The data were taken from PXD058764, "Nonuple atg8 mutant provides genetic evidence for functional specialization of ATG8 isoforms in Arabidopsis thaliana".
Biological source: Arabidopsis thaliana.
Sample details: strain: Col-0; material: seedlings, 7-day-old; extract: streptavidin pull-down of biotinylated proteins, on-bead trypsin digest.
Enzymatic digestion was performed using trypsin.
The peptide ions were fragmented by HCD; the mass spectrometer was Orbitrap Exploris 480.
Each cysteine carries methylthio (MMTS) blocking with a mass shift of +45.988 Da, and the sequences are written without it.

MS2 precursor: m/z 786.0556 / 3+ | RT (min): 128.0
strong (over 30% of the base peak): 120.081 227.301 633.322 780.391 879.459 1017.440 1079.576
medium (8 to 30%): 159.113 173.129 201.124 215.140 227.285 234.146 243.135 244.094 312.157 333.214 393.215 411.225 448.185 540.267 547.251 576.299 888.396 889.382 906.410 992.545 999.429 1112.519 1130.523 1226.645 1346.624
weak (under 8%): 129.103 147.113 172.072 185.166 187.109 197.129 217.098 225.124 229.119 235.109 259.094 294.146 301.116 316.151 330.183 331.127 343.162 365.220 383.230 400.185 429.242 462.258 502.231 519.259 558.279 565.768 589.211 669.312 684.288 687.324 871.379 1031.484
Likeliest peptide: ELSVEESDQLFSIVFGNEVSK, probability 0.99
Mods: none | Calculated mass: 2355.1482 Da | Matched intensity: 84% | Cleavages seen: 16 of 20 | Observed mass: 2355.145 Da | Order not fixed by the main ion series: E1-L2, S3-E5, S7-D8
Annotation: immonium F at 120.081, y1-H2O at 129.103, y1 at 147.113, internal SV-CO at 159.113, internal GN at 172.072, internal LS-CO at 173.129, internal SV at 187.109, internal LS at 201.124, a2 at 215.140, internal FS-H2O at 217.098, b2-H2O at 225.124, internal VE at 229.119, y2 at 234.146, internal FS at 235.109, b2 at 243.135, internal DQ at 244.094, internal EE at 259.094, internal GNE at 301.116, b3-H2O at 312.157, internal SVE at 316.151, internal SDQ at 331.127, y3 at 333.214, internal NEV at 343.162, internal GNEV at 400.185, b4-H2O at 411.225, internal FGNE at 448.185, y4 at 462.258, b5-H2O at 540.267, b5 at 558.279, y5 at 576.299, y6 at 633.322, b6-H2O at 669.312, b6 at 687.324, y7 at 780.391, b8-H2O at 871.379, y8 at 879.459, b8 at 889.382, y9 at 992.545, b9-H2O at 999.429, b9 at 1017.440, y10 at 1079.576, b10-H2O at 1112.519, b10 at 1130.523, y11 at 1226.645, b12-H2O at 1346.624